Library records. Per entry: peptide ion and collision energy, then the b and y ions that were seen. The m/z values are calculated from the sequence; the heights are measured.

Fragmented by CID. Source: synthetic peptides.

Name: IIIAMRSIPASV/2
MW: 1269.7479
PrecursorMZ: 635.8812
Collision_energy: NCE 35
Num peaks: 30
205.118 20 y2
227.175 15 b2
276.155 6 y3
340.259 8 b3
349.723 1 b6++
365.216 1 y7++
373.208 513 y4
393.239 1 b7++
411.297 8 b4
430.737 1 y8++
449.781 7 b8++
466.255 5 y9++
486.292 20 y5
498.307 17 b9++
522.797 27 y10++
533.826 17 b10++
542.337 10 b5
573.324 10 y6
579.339 5 y11++
698.438 20 b6
729.425 13 y7
785.470 23 b7
860.466 23 y8
898.554 999 b8
931.503 29 y9
995.607 2 b9
1044.587 52 y10
1066.644 39 b10
1153.676 6 b11
1157.671 1 y11

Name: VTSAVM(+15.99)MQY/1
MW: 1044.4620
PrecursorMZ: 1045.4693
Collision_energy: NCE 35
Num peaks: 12
310.140 12 y2
359.193 19 b4
441.180 41 y3
458.261 38 b5
588.216 314 y4
605.296 240 b6
687.284 108 y5
736.337 336 b7
758.321 53 y6
845.353 192 y7
864.395 999 b8
946.401 25 y8

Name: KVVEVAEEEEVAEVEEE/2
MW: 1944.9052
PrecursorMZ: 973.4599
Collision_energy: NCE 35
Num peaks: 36
277.103 22 y2
327.239 38 b3
406.146 131 y3
456.282 55 b4
505.214 228 y4
507.261 15 b9++
555.350 194 b5
571.782 19 b10++
621.317 40 b11++
626.387 157 b6
634.257 173 y5
656.835 37 b12++
705.294 433 y6
721.357 357 b13++
755.430 293 b7
770.891 334 b14++
804.362 182 y7
835.412 397 b15++
884.472 388 b8
899.933 865 b16++
933.405 221 y8
1013.515 270 b9
1062.447 183 y9
1142.558 332 b10
1191.490 149 y10
1241.626 999 b11
1312.663 568 b12
1320.532 119 y11
1391.570 114 y12
1441.706 619 b13
1490.638 46 y13
1540.774 697 b14
1619.681 63 y14
1669.817 238 b15
1718.749 13 y15
1798.859 7 b16